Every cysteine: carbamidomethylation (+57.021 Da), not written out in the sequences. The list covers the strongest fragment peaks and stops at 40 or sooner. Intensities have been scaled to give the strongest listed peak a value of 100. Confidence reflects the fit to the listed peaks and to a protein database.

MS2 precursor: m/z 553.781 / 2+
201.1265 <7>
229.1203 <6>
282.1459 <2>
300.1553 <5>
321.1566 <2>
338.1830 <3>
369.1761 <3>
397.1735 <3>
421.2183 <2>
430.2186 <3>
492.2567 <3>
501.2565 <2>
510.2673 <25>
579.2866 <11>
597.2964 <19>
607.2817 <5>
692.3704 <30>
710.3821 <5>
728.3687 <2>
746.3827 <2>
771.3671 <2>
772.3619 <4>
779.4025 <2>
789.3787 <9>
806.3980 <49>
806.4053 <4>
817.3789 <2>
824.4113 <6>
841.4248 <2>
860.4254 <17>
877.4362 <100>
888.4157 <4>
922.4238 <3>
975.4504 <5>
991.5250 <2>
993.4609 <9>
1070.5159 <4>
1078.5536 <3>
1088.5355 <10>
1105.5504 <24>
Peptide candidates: {"DLAN[Ammonia-loss]LSATYR": "40%", "none of these": "60%"}
Identified fragments:
201.1265 a2
229.1203 b2
282.1459 b3-H2O
300.1553 b3
321.1566 y2-NH3
338.1830 y2
369.1761 a4
397.1735 b4
421.2183 y3-H2O
492.2567 y4-H2O
510.2673 y4
579.2866 b6-H2O
597.2964 b6
692.3704 y6-H2O
710.3821 y6
789.3787 y7-H2O
860.4254 y8-H2O
991.5250 y9

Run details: Sample from Caulobacter vibrioides NA1000. The sample: strain: NA1000; medium: PYE. The protease here was trypsin. Instrument: timsTOF Pro.